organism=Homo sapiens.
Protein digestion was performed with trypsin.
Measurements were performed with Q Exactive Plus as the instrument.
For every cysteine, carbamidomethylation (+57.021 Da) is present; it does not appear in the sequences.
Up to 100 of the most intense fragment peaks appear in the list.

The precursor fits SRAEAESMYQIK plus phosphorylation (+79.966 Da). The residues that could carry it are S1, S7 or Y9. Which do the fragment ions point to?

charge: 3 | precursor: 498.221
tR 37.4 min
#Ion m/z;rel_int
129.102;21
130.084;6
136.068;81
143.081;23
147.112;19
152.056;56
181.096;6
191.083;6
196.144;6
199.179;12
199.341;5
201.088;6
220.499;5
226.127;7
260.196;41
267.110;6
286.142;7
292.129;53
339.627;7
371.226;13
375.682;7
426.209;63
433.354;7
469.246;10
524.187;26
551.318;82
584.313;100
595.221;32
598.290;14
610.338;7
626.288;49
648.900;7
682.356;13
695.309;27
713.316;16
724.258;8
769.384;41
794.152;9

Result: site S1, S[Phospho]RAEAESMYQIK. The assignment to S1 agrees with b4 at 524.187, b5 at 595.221 and y6 at 769.384, while the assignment to S7 does not. The ions y4 at 551.318, b5 at 595.221 and y6 at 769.384 fit S1 and not Y9.

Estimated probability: 99%
Interpreted peaks: y1-H2O (129.102); y1-NH3 (130.084); y1 (147.112); b2-H3PO4 (226.127); y2 (260.196); internal YQ (292.129); y3-NH3 (371.226); b4-H3PO4 (426.209); b4 (524.187); y4 (551.318); b5 (595.221); b6-H3PO4 (626.288); y5 (682.356); b7-H3PO4 (713.316); b6 (724.258); y6 (769.384)